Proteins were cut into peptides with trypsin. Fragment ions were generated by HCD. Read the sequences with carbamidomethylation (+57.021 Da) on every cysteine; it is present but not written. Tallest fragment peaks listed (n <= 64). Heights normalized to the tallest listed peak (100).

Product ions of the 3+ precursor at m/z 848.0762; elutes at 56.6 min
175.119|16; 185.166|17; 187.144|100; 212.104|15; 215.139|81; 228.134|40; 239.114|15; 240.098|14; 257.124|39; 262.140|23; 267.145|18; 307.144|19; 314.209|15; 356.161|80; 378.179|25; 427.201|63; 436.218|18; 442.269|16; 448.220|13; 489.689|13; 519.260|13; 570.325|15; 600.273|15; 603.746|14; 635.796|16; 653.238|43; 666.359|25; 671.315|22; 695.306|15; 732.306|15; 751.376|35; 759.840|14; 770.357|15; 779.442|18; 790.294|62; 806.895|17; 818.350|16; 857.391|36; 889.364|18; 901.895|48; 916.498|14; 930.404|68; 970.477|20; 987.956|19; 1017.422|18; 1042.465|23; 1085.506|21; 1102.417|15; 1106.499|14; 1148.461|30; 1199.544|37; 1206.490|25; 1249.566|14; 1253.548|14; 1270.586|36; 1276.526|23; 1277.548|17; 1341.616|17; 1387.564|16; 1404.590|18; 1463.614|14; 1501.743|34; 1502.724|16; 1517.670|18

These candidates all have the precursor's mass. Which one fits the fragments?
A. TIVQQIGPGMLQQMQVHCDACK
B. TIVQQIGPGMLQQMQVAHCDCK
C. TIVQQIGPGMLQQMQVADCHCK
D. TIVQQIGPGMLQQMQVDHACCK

Option A, TIVQQIGPGMLQQMQVHCDACK.

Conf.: firm
Peak assignments: a_2 at 187.144, int(GPG) at 212.104, b_2 at 215.139, int(VQ) at 228.134, int(QQ) at 257.124, y_2 at 307.144, b_3 at 314.209, y_3 at 378.179, b_4 at 442.269, b_5 at 570.325, y_5 at 653.238, y_6 at 790.294, y_7 at 889.364, y_15++ at 901.895, y_16++ at 930.404, y_8 at 1017.422, y_18-NH3++ at 1042.465, y_19-NH3++ at 1106.499, y_9 at 1148.461, y_10 at 1276.526, y_11-NH3 at 1387.564, y_11 at 1404.590, y_12 at 1517.670